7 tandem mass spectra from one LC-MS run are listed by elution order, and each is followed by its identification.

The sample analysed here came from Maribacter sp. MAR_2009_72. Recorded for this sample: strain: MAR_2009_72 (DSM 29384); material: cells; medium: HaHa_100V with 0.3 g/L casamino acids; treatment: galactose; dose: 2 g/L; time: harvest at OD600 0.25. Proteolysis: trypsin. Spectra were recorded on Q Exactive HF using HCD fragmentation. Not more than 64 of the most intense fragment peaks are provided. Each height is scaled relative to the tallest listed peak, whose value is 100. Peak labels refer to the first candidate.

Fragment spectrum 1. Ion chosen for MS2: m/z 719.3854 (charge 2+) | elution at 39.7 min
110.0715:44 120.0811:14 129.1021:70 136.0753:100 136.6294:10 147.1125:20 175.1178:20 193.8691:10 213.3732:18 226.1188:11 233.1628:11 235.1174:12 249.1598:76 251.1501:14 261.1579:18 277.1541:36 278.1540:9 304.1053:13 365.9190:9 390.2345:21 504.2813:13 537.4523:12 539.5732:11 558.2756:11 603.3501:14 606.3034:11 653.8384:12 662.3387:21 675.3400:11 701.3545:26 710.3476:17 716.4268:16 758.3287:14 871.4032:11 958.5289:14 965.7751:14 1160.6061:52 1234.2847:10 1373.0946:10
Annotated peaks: y1 at 147.1125; y3 at 390.2345; y4 at 504.2813; y5 at 603.3501; y6 at 716.4268; y10 at 1160.6061; y11^2 at 662.3387; b2 at 277.1541; y1-18 at 129.1021; y11-17^2 at 653.8384; a2 at 249.1598; immonium Y at 136.0753
Best hit: IYDSLEIVNKDK isolated at M+1
Confidence: 99%
Calculated mass: 1435.7559 Da; Intensity explained: 54%; Order taken from the database: D3-E6, K10-D11

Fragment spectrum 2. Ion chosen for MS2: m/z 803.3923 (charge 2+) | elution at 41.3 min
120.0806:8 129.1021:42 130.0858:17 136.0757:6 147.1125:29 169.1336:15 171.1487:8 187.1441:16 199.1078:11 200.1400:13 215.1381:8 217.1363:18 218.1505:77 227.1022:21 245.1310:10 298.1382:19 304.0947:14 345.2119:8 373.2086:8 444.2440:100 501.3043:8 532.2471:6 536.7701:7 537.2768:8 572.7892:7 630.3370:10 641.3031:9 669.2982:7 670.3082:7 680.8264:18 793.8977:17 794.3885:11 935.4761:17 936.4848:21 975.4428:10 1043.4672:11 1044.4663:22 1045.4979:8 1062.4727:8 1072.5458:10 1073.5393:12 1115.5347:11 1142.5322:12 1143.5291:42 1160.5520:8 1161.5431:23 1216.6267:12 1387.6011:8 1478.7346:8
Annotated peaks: y1 at 147.1125; y2 at 218.1505; y4 at 444.2440; y6 at 630.3370; y9 at 935.4761; y10 at 1072.5458; y10^2 at 536.7701; b2 at 245.1310; b5 at 532.2471; b6 at 669.2982; b11 at 1160.5520; y1-18 at 129.1021; y1-17 at 130.0858; y2-18 at 200.1400; b10-18 at 1043.4672; b11-18 at 1142.5322; a2 at 217.1363; a6 at 641.3031; int. PE-28 at 199.1078; int. PE at 227.1022; int. PEA at 298.1382; immonium F at 120.0806; y10^2 M+1 at 537.2768; y9 M+1 at 936.4848; b10-18 M+1 at 1044.4663; b11-18 M+1 at 1143.5291
Best hit: LMTDAHGTFSVPEAK isolated at M+2
Confidence: 99%
Calculated mass: 1602.7712 Da; Intensity explained: 69%; Order taken from the database: L1-M2, T3-A5, G7-F9, S10-V11, P12-E13

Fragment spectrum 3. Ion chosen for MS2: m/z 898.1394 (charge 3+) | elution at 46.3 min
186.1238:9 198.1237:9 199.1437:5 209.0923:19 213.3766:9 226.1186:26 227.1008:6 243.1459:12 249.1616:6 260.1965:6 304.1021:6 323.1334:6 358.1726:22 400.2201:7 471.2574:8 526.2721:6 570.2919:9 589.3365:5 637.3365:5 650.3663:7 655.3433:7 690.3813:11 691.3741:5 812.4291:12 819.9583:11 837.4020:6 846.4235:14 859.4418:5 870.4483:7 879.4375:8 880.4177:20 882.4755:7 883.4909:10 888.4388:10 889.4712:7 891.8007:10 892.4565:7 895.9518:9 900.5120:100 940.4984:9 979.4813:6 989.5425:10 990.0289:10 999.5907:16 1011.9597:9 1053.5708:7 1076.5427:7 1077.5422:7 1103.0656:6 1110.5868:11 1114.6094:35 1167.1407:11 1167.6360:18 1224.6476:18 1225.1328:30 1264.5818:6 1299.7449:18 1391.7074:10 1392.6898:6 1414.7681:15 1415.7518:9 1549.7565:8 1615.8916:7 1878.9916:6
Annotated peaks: y2 at 260.1965; y5 at 589.3365; y6 at 690.3813; y8 at 900.5120; y9 at 999.5907; y10 at 1114.6094; y12 at 1299.7449; y12^2 at 650.3663; y13 at 1414.7681; y16^2 at 889.4712; y17 at 1878.9916; y18^2 at 989.5425; y19^2 at 1053.5708; y20^2 at 1110.5868; y21^2 at 1167.1407; y22^2 at 1224.6476; b2 at 243.1459; b3 at 358.1726; b4 at 471.2574; b7 at 812.4291; b9 at 1076.5427; b12 at 1391.7074; b15^2 at 846.4235; b16^2 at 895.9518; y8-17 at 883.4909; b2-17 at 226.1186; b15-18^2 at 837.4020; parent-17^3 at 891.8007; int. GK at 186.1238; int. GKDV at 400.2201; b9 M+1 at 1077.5422; y21^2 M+1 at 1167.6360
Best hit: NKDINQVTYSIDGKDVPLTNNTIK isolated at M+2
Confidence: 99%
Calculated mass: 2689.3923 Da; Intensity explained: 63%; Order taken from the database: N1-K2, S10-I11, G13-K14, P17-L18, N20-T22, I23-K24

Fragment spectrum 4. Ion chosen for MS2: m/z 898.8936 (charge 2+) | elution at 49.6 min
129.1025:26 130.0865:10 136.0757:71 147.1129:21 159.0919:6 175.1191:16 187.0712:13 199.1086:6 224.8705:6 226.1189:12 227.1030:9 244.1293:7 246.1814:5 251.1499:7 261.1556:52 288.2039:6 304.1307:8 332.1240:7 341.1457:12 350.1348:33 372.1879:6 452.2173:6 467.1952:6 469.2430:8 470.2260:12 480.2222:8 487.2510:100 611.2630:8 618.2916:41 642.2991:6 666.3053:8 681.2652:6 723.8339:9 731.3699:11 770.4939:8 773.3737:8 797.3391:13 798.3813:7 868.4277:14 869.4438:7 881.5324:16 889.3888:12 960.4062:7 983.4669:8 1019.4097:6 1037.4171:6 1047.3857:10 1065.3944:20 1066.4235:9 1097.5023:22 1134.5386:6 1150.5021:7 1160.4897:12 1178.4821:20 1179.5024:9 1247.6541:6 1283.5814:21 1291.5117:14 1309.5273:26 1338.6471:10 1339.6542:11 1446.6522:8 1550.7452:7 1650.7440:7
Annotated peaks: y1 at 147.1129; y2 at 261.1556; y4 at 487.2510; y5 at 618.2916; y6 at 731.3699; y7 at 868.4277; y8 at 983.4669; y9 at 1097.5023; y10 at 1283.5814; y10^2 at 642.2991; y11 at 1446.6522; y11^2 at 723.8339; b2 at 187.0712; b3 at 350.1348; b8 at 1065.3944; b9 at 1178.4821; b10 at 1309.5273; y1-18 at 129.1025; y1-17 at 130.0865; y2-17 at 244.1293; y3-18 at 372.1879; y4-18 at 469.2430; y4-17 at 470.2260; b3-18 at 332.1240; b5-18 at 681.2652; b8-18 at 1047.3857; b9-18 at 1160.4897; b10-18 at 1291.5117; a8 at 1037.4171; a9 at 1150.5021; parent-18^2 at 889.3888; int. PE-28 at 199.1086; int. PE at 227.1030; int. HI at 251.1499; int. PEN at 341.1457; int. NDHI at 480.2222; immonium Y at 136.0757; immonium W at 159.0919
Best hit: EGYYWNDHIMPENK isolated at M+1
Confidence: 99%
Calculated mass: 1794.7672 Da; Intensity explained: 76%; Order taken from the database: E1-G2, P11-E12

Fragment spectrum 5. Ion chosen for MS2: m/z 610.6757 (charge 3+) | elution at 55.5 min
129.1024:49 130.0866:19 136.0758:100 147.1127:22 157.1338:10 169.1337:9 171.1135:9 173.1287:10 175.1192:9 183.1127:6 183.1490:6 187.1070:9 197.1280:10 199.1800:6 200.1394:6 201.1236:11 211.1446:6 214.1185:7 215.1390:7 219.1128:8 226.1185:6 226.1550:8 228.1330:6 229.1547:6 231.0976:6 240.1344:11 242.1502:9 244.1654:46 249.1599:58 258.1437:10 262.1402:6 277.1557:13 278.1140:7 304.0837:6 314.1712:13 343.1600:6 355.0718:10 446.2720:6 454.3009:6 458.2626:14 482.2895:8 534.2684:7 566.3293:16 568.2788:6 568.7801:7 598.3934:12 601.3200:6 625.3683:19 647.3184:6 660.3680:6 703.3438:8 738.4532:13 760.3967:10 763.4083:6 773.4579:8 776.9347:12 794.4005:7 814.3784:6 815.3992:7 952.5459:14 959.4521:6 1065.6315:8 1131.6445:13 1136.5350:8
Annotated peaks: y1 at 147.1127; y2 at 244.1654; y4 at 454.3009; y6 at 625.3683; y7 at 738.4532; y9 at 952.5459; y10 at 1065.6315; y14^2 at 776.9347; b2 at 277.1557; y1-18 at 129.1024; y1-17 at 130.0866; y2-18 at 226.1550; a2 at 249.1599; int. LG at 171.1135; int. PL-28 at 183.1490; int. LT-18 at 197.1280; int. PL at 211.1446; int. LT at 215.1390; int. TE at 231.0976; int. EK-18 at 240.1344; int. EK at 258.1437; immonium Y at 136.0758
Best hit: YLTEEKLDVLGNPLPK isolated at M+1
Confidence: 99%
Calculated mass: 1827.9982 Da; Intensity explained: 57%; Order taken from the database: Y1-L2, T3-K6, D8-V9, G11-N12, P13-L14

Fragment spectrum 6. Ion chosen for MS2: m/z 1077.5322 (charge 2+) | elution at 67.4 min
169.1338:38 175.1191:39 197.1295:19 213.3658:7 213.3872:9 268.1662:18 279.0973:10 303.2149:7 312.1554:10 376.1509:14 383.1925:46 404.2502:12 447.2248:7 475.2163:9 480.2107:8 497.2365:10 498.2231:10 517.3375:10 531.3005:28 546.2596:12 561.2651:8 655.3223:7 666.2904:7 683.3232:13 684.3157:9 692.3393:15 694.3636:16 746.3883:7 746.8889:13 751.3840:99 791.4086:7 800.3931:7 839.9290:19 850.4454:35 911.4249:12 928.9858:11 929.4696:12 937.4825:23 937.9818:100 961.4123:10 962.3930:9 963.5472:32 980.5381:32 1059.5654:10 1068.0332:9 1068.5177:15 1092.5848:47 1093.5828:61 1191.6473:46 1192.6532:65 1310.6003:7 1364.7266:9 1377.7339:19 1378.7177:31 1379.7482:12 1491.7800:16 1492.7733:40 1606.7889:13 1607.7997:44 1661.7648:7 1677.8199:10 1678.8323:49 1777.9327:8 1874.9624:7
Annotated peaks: y1 at 175.1191; y2 at 303.2149; y5 at 531.3005; y6 at 694.3636; y7 at 751.3840; y8 at 850.4454; y9 at 963.5472; y10 at 1092.5848; y11 at 1191.6473; y12 at 1377.7339; y13 at 1491.7800; y13^2 at 746.3883; y14 at 1606.7889; y15 at 1677.8199; y17^2 at 937.4825; b2 at 279.0973; b3 at 376.1509; b4 at 475.2163; b5 at 546.2596; b8 at 961.4123; y17-17^2 at 928.9858; b15-17 at 1661.7648; a4 at 447.2248; parent-17^2 at 1068.0332; int. PVA at 268.1662; int. DPV at 312.1554; int. DPVA at 383.1925; int. PVADN at 497.2365; y13^2 M+1 at 746.8889; y17^2 M+1 at 937.9818; y10 M+1 at 1093.5828; y11 M+1 at 1192.6532; y13 M+1 at 1492.7733; y14 M+1 at 1607.7997; y15 M+1 at 1678.8323
Best hit: YDPVADNWVELVGYGGNKR isolated at M+2
Confidence: 98%
Calculated mass: 2151.0385 Da; Intensity explained: 73%; Order taken from the database: Y1-D2, G15-N17

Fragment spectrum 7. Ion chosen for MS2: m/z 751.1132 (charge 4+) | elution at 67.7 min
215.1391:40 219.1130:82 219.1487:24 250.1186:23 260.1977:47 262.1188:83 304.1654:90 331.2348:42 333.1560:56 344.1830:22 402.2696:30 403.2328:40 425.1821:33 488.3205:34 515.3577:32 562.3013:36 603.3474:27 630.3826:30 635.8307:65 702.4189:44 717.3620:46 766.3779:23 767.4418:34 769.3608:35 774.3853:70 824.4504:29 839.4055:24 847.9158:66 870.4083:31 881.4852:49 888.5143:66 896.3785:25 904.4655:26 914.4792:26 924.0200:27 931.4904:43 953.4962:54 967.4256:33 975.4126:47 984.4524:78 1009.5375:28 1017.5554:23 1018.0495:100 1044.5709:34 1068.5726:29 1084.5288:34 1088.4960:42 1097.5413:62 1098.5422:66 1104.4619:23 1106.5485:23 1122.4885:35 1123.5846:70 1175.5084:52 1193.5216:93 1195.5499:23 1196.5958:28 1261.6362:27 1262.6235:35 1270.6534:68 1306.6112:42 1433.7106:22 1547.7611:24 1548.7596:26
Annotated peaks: y2 at 260.1977; y3 at 331.2348; y4 at 402.2696; y5 at 515.3577; y6 at 630.3826; y7 at 767.4418; y8 at 881.4852; y9 at 1009.5375; y10 at 1123.5846; y10^2 at 562.3013; y11 at 1270.6534; y11^2 at 635.8307; y12 at 1433.7106; y12^2 at 717.3620; y13 at 1547.7611; y13^2 at 774.3853; y14^2 at 847.9158; y15^2 at 904.4655; b2 at 219.1130; b3 at 333.1560; b10 at 1122.4885; b11 at 1193.5216; b12 at 1306.6112; y10-17 at 1106.5485; y14-17^2 at 839.4055; b11-18 at 1175.5084; int. FN at 262.1188; int. FNY at 425.1821; y13 M+1 at 1548.7596
Best hit: AFNVSSHYDTAIFNYFNQNHDLAALK isolated at M+1
Confidence: 99%
Calculated mass: 2999.4202 Da; Intensity explained: 49%; Order taken from the database: A1-F2, V4-T10, L25-K26